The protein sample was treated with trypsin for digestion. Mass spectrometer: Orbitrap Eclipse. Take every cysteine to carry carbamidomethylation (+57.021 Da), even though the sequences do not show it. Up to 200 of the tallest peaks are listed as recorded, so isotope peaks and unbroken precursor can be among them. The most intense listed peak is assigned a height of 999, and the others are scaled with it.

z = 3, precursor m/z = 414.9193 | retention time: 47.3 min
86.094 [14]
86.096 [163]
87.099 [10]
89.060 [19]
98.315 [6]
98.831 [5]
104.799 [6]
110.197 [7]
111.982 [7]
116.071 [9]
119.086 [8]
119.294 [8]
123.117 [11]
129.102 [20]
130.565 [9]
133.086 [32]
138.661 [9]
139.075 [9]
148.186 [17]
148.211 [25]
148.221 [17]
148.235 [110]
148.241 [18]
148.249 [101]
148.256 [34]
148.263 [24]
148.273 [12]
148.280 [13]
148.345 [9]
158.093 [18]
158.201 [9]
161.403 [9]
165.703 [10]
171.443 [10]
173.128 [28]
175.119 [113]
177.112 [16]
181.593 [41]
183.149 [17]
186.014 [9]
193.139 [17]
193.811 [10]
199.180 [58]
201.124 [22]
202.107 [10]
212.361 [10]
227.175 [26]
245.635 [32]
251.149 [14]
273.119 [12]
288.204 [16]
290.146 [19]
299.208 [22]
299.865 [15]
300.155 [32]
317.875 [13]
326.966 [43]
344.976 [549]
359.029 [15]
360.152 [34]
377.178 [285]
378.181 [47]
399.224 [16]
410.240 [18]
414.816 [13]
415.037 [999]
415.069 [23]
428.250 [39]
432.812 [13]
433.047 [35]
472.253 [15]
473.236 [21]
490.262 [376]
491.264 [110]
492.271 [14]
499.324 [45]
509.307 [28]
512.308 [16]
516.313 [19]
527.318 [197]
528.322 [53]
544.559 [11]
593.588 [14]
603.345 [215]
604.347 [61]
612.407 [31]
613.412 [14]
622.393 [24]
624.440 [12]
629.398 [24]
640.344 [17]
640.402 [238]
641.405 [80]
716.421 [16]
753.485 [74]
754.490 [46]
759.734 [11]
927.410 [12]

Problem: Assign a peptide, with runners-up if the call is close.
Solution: KGIEVLLLSDR
Est. probability: 0.99

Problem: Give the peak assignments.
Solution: 175.12: y1+; 290.15: y2+; 377.18: y3+; 490.26: y4+; 245.64: y4++; 603.35: y5+; 299.21: b3+; 428.25: b4+; 527.32: b5+; 640.40: b6+; 753.49: b7+; 158.09: y1-NH3+; 273.12: y2-NH3+; 360.15: y3-NH3+; 472.25: y4-H2O+; 473.24: y4-NH3+; 410.24: b4-H2O+; 509.31: b5-H2O+; 622.39: b6-H2O+; 499.32: a5+; 612.41: a6+; 173.13: internal LS-CO; 199.18: internal LL-CO; 201.12: internal LS; 227.18: internal LL; 300.16: internal GIE; 399.22: internal GIEV; 86.10: L/I immonium; 87.10: L/I immonium isotope; 378.18: y3+ isotope; 491.26: y4+ isotope; 492.27: y4+ 2nd isotope; 528.32: b5+ isotope; 604.35: y5+ isotope; 613.41: a6+ isotope; 641.41: b6+ isotope; 754.49: b7+ isotope

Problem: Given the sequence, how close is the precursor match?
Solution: The calculated value is m/z 414.9187, and the resulting error is +1.4 ppm.

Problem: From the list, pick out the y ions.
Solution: y1, y2, y3, y4 and y5.

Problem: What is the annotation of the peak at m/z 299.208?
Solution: The signal at m/z 299.208 corresponds to b3+, namely the first 3 residues (KGI), charge 1+.